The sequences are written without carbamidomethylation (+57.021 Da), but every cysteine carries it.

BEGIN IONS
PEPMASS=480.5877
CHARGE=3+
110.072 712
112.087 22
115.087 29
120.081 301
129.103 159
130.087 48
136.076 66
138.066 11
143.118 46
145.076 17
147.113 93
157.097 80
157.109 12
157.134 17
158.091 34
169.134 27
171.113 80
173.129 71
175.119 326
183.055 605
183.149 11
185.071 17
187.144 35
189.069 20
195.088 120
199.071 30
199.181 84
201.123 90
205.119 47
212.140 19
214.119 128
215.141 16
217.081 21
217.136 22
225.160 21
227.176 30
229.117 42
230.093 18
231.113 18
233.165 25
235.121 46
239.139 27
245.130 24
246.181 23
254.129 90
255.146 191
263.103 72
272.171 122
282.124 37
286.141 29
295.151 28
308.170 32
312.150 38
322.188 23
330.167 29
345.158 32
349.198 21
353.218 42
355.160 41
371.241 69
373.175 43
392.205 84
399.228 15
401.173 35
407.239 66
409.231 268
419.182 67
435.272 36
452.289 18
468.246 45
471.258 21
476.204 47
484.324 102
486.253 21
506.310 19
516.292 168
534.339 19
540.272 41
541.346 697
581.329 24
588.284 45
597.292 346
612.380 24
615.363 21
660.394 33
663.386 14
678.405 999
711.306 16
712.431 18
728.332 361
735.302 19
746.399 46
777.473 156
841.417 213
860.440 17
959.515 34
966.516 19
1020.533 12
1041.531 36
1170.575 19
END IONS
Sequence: LGVESIIMGMPHR
Probability correct: 99%
Modified residues: none
Elemental formula: C62H106N18O17S2
Monoisotopic mass: 1438.7425 Da
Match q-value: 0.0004
Observed mass: 1438.741 Da
Peak labels: 110.072: immonium H | 728.332: y6 | 597.292: y5 | 175.119: y1 | 409.231: y3 | 841.417: y7 | 392.205: y3-NH3 | 171.113: b2 | 205.119: y3++ | 143.118: a2 | 468.246: b5-H2O | 540.272: y4 | 1041.531: y9 | 158.091: y1-NH3 | 330.167: internal ESI | 286.141: internal GVE | 295.151: y2-NH3 | 581.329: b6-H2O | 112.087: immonium R-NH3 | 486.253: b5 | 1170.575: y10 | 711.306: y6-NH3 | 399.228: b4 | 157.109: y1-H2O

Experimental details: The study's record names Spodoptera frugiperda and Trichoplusia ni. Conditions of this sample: strain: Sf21; material: cells; extract: tryptic peptides, high pH reversed-phase prefractionated; method: MaxQuant Andromeda peak list, HCD FTMS. Proteolytic enzyme: trypsin. Multiply charged fragments may be listed at their singly charged m/z, since the data were charge-deconvoluted.